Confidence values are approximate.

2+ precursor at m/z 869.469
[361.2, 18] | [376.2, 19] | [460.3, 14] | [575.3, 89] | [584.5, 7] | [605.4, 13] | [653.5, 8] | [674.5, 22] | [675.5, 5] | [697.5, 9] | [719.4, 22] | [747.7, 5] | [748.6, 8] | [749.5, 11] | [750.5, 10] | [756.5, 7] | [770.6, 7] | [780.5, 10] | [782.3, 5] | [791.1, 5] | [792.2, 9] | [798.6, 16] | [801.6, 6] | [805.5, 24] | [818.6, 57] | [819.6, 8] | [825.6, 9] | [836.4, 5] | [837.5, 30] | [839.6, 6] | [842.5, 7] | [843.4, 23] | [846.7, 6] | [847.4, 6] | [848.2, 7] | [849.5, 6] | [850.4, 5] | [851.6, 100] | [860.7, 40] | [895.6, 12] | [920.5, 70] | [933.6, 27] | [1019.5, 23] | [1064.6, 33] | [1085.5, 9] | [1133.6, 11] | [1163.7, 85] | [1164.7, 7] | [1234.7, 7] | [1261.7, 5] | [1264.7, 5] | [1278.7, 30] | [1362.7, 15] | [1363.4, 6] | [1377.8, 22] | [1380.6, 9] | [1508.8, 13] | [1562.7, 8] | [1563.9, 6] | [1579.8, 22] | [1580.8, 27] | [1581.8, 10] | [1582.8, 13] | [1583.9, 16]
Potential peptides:
1. [TMT6plex]-MVDVMDVNTQK[TMT6plex] (prob. 99%)
Modifications: a TMT 6/10/11-plex tag on the N-terminus and a TMT 6/10/11-plex tag on K11
Formula: C68[13C]8H130N16[15N]2O23S2
Theoretical neutral mass: 1736.9207 Da
Matched intensity: 58%
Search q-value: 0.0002
Protein: Lysine-specific demethylase 2A (KDM2A, Q9Y2K7)
Protein positions: 107-117
Measured neutral mass: 1736.923 Da
Peaks accounted for:
361.2 → b1+
376.2 → y1+
460.3 → b2+
575.3 → b3+
605.4 → y3+
674.5 → b4+
675.5 → b4+ isotope
719.4 → y4+
801.6 → y5-NH3+
805.5 → b5+
818.6 → y5+
819.6 → y5+ isotope
860.7 → parent-H2O++
920.5 → b6+
933.6 → y6+
1019.5 → b7+
1064.6 → y7+
1133.6 → b8+
1163.7 → y8+
1164.7 → y8+ isotope
1234.7 → b9+
1261.7 → y9-NH3+
1278.7 → y9+
1362.7 → b10+
1377.8 → y10+

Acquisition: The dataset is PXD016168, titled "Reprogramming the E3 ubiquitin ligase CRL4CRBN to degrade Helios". The sample material stems from Homo sapiens. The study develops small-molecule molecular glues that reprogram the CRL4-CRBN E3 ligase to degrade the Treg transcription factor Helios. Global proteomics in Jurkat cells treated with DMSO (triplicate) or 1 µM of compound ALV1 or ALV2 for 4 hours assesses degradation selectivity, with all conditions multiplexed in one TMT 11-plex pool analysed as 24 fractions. Sample details: run type: fraction series; strain: Jurkat; material: cells; health: T-cell acute lymphoblastic leukemia cell line; time: 4 hours; tmt channels: vehicle (DMSO) x3, ALV1 1 µM, ALV2 1 µM; fraction: 22. The digest was prepared with trypsin. Instrument: Orbitrap Fusion Lumos; fragmentation: CID. Fragment tolerance: 0.5 m/z.